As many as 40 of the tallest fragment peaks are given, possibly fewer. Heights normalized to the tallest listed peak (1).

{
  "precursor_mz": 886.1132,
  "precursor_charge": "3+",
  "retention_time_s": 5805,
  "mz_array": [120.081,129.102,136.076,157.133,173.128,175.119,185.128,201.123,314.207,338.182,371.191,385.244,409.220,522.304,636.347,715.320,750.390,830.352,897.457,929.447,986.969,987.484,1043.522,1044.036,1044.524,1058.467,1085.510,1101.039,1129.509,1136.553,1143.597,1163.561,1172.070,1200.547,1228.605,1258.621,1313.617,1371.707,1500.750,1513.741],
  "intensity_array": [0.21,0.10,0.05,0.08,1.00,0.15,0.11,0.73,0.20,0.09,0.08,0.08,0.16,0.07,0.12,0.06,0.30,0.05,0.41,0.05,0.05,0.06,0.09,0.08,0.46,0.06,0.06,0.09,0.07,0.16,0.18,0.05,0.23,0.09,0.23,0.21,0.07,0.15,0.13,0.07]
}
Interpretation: TVIAADLDNDKELDVFFNNIAYR
Est. probability: 0.99
Modifications: none; Formula: C119H182N30O39; Monoisotopic mass: 2655.3180 Da; Backbone bonds with an ion: 18 of 22; Measured neutral mass: 2655.318 Da; Order not fixed by the main ion series: T1-V2, D8-K11
Peak identities:
ion	m/z
imm F	120.081
imm Y	136.076
internal-IA-CO	157.133
a2	173.128
y1	175.119
internal-IA	185.128
b2	201.123
b3	314.207
y2	338.182
internal-IAAD	371.191
b4	385.244
y3	409.220
y4	522.304
y5	636.347
y6	750.390
y7	897.457
y16 2+	986.969
y17 2+	1043.522
y8	1044.524
y18 2+	1101.039
y19 2+	1136.553
y9	1143.597
y20-NH3 2+	1163.561
y20 2+	1172.070
y21 2+	1228.605
y10	1258.621
y11	1371.707
y12	1500.750
b14	1513.741

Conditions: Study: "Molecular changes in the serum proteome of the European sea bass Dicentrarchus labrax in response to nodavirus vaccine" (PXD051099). The analysed material came from Dicentrarchus labrax. Sample conditions: material: blood serum. The peptides result from digestion with trypsin. Source instrument: Orbitrap Exploris 480.